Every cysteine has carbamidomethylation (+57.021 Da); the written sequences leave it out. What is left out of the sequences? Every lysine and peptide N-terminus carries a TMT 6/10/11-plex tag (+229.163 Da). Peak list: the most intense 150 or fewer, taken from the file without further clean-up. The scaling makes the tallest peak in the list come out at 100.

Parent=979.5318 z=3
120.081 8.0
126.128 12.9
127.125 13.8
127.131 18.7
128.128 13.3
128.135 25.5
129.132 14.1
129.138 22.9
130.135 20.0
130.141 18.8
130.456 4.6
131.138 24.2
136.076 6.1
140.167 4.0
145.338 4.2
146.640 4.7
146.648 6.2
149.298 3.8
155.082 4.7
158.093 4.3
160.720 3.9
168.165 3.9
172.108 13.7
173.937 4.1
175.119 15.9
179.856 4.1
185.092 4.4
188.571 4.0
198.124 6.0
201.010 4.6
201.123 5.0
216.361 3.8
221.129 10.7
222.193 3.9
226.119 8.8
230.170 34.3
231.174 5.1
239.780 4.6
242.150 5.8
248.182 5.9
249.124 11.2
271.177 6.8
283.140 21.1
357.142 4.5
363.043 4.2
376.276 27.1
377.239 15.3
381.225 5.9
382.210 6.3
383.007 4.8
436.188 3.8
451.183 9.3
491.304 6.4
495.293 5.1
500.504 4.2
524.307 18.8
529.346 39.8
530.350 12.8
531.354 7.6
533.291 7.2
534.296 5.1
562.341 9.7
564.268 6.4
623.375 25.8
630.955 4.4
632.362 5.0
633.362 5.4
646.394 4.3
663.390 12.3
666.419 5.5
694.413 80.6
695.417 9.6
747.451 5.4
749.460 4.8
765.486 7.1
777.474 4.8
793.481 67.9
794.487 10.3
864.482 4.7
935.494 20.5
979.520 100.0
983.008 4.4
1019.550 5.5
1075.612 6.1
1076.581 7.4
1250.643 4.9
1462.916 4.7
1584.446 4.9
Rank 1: FFVAVPGQVISPQSSSGGADLTADK - firm, 99%
Modified residues: only the fixed ones
Monoisotopic mass: 2935.5697 Da
Precursor error: +1.3 ppm
Observed mass: 2935.574 Da
Residues the ladder does not order: P6-Q8, V9-S14, G18-L21
Ion assignments: 376.276: y1 | 491.304: y2 | 562.341: y3 | 663.390: y4 | 1019.550: y8 | 1076.581: y9 | 1250.643: y11 | 377.239: b1 | 524.307: b2 | 623.375: b3 | 694.413: b4 | 793.481: b5 | 1075.612: b8 | 666.419: a4 | 765.486: a5 | 155.082: int PG | 185.092: int SP | 198.124: int PQ-CO | 201.123: int IS | 226.119: int PQ | 283.140: int PGQ | 382.210: int VPGQ | 495.293: int PGQVI | 120.081: Imm-F | 230.170: whole tag | 126.128: tag reporter | 127.125: tag reporter | 127.131: tag reporter | 128.128: tag reporter | 128.135: tag reporter | 129.132: tag reporter | 129.138: tag reporter | 130.135: tag reporter | 130.141: tag reporter | 131.138: tag reporter | 231.174: whole tag isotope | 695.417: b4 isotope | 794.487: b5 isotope

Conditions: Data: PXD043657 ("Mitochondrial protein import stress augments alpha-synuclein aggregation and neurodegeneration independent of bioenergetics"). Organism: Mus musculus. The sample: material: spinal cord, Triton X-100 insoluble fraction; extract: 0.5% Triton X-100 insoluble fraction. Digested with trypsin. Source instrument: Orbitrap Fusion Lumos.